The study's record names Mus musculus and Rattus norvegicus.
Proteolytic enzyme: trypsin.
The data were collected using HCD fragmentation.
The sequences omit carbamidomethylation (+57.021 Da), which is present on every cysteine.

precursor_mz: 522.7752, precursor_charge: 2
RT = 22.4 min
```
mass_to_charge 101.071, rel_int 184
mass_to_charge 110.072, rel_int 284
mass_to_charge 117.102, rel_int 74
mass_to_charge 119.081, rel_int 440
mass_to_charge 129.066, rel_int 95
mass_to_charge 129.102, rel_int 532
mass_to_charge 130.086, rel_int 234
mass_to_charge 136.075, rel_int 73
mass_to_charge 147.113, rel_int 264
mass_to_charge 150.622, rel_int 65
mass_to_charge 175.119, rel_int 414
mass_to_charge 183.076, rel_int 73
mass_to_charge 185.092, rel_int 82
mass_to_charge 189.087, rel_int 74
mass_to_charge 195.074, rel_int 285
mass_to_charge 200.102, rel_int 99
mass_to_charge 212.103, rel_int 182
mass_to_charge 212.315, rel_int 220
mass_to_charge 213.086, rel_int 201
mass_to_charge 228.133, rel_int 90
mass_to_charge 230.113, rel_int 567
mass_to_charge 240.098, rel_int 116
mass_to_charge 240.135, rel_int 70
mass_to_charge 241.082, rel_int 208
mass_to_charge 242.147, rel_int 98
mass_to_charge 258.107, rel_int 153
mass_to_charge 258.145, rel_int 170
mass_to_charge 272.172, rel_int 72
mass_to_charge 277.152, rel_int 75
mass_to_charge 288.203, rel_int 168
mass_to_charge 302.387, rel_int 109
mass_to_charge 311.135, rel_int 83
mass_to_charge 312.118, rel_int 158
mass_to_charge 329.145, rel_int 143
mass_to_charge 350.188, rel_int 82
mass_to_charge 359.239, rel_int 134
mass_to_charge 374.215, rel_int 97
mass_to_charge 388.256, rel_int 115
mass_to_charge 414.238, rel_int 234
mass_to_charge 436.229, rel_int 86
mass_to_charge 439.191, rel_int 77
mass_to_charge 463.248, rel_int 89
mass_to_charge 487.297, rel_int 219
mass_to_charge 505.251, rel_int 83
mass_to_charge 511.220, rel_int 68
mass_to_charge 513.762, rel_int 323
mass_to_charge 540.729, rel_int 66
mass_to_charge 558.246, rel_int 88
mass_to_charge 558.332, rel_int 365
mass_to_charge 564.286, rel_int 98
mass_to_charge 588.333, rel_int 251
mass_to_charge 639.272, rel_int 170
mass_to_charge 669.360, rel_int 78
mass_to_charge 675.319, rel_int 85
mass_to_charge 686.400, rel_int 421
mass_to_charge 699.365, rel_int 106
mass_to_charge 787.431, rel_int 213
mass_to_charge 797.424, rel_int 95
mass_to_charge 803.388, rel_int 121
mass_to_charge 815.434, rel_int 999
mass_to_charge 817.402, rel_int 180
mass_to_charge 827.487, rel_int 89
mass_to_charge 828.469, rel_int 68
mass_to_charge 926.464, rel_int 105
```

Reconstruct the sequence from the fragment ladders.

The precursor appears at m/z 522.7752 with charge 2+; its neutral mass is 1043.536 Da.

Take water plus a proton (19.018) as the start and read the y series from the C-terminus:
y1 175.119: +156.101 = R
y2 288.203: +113.084 = L/I
y3 359.239: +71.036 = A
y4 487.297: +128.058 = Q
y5 558.332: +71.035 = A
y6 686.400: +128.068 = Q
y7 815.434: +129.034 = E
Remaining mass between the last y ion and MH+: 229.11 = possibly Q + T (order not shown)

We read the b series from the N-terminus, starting from a proton (1.007):
b2 230.113: +229.106 = possibly Q + T (order not shown)
b ion 558.246: +328.133 = a stretch that the mass alone does not identify

The steps fix {229.106}EQAQALR, where a mass stands for residues that they leave open. L is written for L/I.

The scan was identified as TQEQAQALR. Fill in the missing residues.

229.106 = TQ (calculated 229.106)
Whole peptide: calculated 1043.536 Da, measured 1043.536.

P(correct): 0.99
Peaks accounted for: 815.43 y7; 230.11 b2; 686.40 y6; 175.12 y1; 558.33 y5; 513.76 prec-H2O(2+); 487.30 y4; 213.09 b2-NH3; 101.07 immonium Q; 212.10 b2-H2O; 288.20 y2; 329.15 int. EQA; 359.24 y3; 926.46 y8-NH3; 797.42 y7-H2O; 463.25 y8-H2O(2+); 558.25 b5; 311.14 int. EQA-H2O; 669.36 y6-NH3